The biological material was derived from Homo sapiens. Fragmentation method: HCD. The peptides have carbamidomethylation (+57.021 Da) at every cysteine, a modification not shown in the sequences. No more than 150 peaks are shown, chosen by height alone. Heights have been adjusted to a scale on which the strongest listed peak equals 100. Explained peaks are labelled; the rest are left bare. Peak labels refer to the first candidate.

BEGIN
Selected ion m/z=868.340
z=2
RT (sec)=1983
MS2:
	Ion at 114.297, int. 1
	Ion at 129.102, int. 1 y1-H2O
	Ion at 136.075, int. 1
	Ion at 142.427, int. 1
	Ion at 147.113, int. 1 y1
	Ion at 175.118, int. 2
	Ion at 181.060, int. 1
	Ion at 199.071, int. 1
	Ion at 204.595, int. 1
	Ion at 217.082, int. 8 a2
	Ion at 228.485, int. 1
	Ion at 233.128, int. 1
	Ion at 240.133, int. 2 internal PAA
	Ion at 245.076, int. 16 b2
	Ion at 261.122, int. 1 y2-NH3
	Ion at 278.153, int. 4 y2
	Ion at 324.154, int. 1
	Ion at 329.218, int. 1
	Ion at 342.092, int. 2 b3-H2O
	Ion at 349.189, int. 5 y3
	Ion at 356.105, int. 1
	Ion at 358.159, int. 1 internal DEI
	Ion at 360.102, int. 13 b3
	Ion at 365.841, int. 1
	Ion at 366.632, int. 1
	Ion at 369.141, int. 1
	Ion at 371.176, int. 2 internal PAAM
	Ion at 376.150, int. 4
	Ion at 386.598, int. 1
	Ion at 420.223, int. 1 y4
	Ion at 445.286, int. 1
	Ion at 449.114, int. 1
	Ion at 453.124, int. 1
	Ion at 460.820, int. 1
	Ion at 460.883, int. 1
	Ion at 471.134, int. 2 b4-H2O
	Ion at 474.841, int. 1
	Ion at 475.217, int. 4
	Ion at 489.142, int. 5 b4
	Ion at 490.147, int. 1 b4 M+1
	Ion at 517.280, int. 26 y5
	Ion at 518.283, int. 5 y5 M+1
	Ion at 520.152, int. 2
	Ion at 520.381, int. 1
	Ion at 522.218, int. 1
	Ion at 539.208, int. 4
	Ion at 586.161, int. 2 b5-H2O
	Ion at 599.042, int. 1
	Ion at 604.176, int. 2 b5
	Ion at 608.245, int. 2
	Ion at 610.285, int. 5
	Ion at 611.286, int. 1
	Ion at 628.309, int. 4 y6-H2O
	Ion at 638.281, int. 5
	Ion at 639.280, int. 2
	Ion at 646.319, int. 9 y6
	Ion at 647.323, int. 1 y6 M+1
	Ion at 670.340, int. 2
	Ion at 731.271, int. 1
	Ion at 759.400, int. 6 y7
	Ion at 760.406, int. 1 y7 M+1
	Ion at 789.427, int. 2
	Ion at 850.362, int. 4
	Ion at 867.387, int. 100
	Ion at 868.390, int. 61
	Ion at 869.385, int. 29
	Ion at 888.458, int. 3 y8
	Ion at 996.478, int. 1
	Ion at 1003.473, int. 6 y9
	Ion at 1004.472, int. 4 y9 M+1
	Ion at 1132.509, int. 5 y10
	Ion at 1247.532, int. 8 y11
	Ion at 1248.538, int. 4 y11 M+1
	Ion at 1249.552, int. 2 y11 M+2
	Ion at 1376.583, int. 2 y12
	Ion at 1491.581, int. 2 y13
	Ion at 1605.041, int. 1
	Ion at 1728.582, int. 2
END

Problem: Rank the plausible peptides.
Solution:
1. DEDEDEDEIEPAAMK (90%)

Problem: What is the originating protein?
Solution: Nucleolin (NCL, P19338), residues 162 to 176.

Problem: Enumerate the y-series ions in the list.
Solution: y1, y2, y3, y4, y5, y6, y7, y8, y9, y10, y11, y12 and y13.

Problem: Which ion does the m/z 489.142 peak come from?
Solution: m/z 489.142 is assigned as b4, that is, the first 4 residues (DEDE), charge 1+.